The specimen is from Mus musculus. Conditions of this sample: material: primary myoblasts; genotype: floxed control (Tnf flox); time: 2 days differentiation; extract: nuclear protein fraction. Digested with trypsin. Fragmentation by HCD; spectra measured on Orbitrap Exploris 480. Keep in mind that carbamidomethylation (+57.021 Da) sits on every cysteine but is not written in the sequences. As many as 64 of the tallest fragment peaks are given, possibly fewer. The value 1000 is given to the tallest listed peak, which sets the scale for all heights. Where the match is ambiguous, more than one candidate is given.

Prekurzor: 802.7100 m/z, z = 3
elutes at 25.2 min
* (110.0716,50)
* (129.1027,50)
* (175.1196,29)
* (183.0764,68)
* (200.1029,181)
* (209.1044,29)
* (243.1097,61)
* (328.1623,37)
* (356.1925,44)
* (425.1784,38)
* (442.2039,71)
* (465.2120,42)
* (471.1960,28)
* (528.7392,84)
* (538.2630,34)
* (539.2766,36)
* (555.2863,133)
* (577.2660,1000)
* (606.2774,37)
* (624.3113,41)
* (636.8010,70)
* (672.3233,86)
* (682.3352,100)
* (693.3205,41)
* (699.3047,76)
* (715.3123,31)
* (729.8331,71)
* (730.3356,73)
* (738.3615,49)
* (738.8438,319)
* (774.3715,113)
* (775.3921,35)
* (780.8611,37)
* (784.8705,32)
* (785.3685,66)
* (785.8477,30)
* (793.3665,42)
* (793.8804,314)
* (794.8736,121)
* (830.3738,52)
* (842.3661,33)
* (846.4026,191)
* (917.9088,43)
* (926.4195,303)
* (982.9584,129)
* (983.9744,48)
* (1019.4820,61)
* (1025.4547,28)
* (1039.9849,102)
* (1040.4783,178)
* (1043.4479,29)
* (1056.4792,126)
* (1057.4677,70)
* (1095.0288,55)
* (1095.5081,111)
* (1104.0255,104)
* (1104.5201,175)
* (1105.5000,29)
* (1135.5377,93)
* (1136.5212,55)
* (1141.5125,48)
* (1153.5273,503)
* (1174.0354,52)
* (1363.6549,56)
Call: AQQNLCSGPSPLPPEHSGTEGSR (confidence 0.99)
Mods: only the fixed ones
Precursor mass error: +2.2 ppm
Cleavages seen: 13 of 22
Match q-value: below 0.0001
Taxon: Mus musculus
Neutral mass: 2405.108 Da
Peak labels:
175.1196  y1
606.2774  y6
693.3205  y7
830.3738  y8
1056.4792  y10
528.7392  y10++
1153.5273  y11
577.2660  y11++
1363.6549  y13
682.3352  y13++
774.3715  y15++
846.4026  y17++
926.4195  y18++
982.9584  y19++
1039.9849  y20++
1104.0255  y21++
200.1029  b2
328.1623  b3
442.2039  b4
555.2863  b5
715.3123  b6
1043.4479  b10
793.8804  y16-H2O++
917.9088  y18-NH3++
1095.5081  y21-NH3++
183.0764  b2-NH3
425.1784  b4-NH3
538.2630  b5-NH3
1025.4547  b10-H2O
243.1097  internal QN
356.1925  internal QNL
110.0716  imm(H)
1040.4783  y20++ isotope
1104.5201  y21++ isotope